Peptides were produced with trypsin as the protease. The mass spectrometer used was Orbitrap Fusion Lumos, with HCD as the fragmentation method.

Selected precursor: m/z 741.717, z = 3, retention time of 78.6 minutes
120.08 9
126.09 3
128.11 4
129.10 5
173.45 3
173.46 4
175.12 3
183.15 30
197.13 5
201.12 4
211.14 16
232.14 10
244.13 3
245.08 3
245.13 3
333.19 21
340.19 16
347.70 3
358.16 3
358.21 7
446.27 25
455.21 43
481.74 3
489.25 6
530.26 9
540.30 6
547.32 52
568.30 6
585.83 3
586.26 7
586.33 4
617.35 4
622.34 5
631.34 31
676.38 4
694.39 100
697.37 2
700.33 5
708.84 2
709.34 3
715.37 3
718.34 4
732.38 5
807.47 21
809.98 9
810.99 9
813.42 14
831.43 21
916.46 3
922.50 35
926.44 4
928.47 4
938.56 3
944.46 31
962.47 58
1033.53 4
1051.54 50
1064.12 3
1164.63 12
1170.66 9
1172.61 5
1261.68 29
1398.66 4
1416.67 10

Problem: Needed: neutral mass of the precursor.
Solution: 2222.129 Da. Working: subtract the proton mass 1.00728 from the m/z, then multiply by 3.

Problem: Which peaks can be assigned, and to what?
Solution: {"y(1) +R": 175.12, "y(2) +G": 232.14, "y(3) +T": 333.19, "y(4) +I": 446.27, "y(5) +T": 547.32, "y(6) +F": 694.39, "y(6)²⁺": 347.70, "y(7) +I": 807.47, "y(8) +D": 922.50, "y(9) +E": 1051.54, "y(10) +I": 1164.63, "y(11) +P": 1261.68, "y(11)²⁺": 631.34, "b(6)": 718.34, "b(7) +L": 831.43, "b(8) +M": 962.47, "b(8)²⁺": 481.74, "b(9)²⁺ +P": 530.26, "b(10) +I": 1172.61, "b(12) +ED": 1416.67, "b(12)²⁺": 708.84, "y(6)-H2O": 676.38, "y(9)-H2O": 1033.53, "y(11)-H2O²⁺": 622.34, "b(6)-H2O": 700.33, "b(7)-H2O": 813.42, "b(8)-H2O": 944.46, "b(12)-H2O": 1398.66, "internal-PI-CO": 183.15, "internal-PI": 211.14, "internal-DK": 244.13, "internal-ED": 245.08, "internal-PF": 245.13, "internal-PIE": 340.19, "internal-IED": 358.16, "internal-PFL": 358.21, "internal-PIED": 455.21, "internal-PFLM": 489.25, "internal-PIEDI": 568.30, "internal-PIEDIF": 715.37, "immonium F": 120.08, "b(12)²⁺ M+1": 709.34}

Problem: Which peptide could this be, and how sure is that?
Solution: ETDKPFLMPIEDIFTITGR
Posterior probability: 99%

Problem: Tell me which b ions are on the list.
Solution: b6, b7, b8, b9, b10 and b12.